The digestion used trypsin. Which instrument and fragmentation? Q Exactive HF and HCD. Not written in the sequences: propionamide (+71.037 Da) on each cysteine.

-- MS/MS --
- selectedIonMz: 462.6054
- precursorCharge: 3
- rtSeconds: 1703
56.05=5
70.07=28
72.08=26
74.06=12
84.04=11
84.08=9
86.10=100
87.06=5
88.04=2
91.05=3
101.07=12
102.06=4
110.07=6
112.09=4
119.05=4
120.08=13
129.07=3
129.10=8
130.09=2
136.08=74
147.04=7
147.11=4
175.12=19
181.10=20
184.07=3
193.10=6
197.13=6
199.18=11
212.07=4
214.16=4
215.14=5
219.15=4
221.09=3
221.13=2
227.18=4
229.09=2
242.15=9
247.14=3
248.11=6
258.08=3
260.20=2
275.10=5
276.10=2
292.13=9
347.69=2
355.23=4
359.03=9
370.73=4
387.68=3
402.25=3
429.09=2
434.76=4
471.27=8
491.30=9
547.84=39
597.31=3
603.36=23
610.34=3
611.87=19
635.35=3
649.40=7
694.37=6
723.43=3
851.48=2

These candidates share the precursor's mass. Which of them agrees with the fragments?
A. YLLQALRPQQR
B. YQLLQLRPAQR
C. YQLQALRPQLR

Candidate B, YQLLQLRPAQR. A count of matched b and y ions gives 3 for A, 8 for B and 5 for C.

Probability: 99%
Annotation:
m/z 70.07: imm. P
m/z 84.04: imm. Q-NH3
m/z 86.10: imm. L/I
m/z 101.07: imm. Q
m/z 112.09: imm. R-NH3
m/z 136.08: imm. Y
m/z 175.12: y1
m/z 199.18: internal LL-CO
m/z 214.16: internal QL-CO
m/z 227.18: internal LL
m/z 242.15: internal QL
m/z 275.10: b2-NH3
m/z 292.13: b2
m/z 355.23: internal QLL
m/z 370.73: y6^2
m/z 434.76: y7^2
m/z 471.27: y4
m/z 491.30: y8^2
m/z 547.84: y9^2
m/z 603.36: y10-NH3^2
m/z 610.34: y5-NH3
m/z 611.87: y10^2
m/z 723.43: y6-NH3
m/z 851.48: y7-NH3